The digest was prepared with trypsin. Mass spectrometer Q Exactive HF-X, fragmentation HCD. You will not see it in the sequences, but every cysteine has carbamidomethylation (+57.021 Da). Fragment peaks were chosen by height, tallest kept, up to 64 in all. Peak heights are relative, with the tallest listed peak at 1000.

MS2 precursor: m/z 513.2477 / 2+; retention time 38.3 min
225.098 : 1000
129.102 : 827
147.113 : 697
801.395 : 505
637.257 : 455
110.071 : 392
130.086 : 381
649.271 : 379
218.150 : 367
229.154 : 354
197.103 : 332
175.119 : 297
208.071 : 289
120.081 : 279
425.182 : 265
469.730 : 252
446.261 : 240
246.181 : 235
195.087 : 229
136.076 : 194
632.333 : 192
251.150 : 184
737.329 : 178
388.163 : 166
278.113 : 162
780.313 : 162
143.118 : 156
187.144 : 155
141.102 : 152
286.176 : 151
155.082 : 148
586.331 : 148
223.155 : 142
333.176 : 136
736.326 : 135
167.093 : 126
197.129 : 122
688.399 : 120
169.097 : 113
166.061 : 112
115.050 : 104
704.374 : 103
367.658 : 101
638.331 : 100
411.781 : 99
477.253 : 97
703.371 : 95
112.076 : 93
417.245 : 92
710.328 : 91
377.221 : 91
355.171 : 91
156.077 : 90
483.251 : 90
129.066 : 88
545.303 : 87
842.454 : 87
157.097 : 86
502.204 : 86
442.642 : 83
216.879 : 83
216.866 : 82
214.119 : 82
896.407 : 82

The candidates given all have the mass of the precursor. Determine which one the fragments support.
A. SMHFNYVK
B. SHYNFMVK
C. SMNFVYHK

Answer: B, SHYNFMVK. Ion types: b and y; matched: 4 for A, 11 for B and 2 for C.

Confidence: near certain
Peak annotations:
- 110.071: imm(H)
- 120.081: imm(F)
- 129.102: y1-18
- 130.086: y1-17
- 136.076: imm(Y)
- 147.113: y1
- 197.103: a2
- 225.098: b2
- 229.154: y2-17
- 246.181: y2
- 278.113: internal-YN
- 377.221: y3
- 388.163: b3
- 425.182: internal-YNF
- 469.730: y7^2+
- 502.204: b4
- 638.331: y5
- 649.271: b5
- 780.313: b6
- 801.395: y6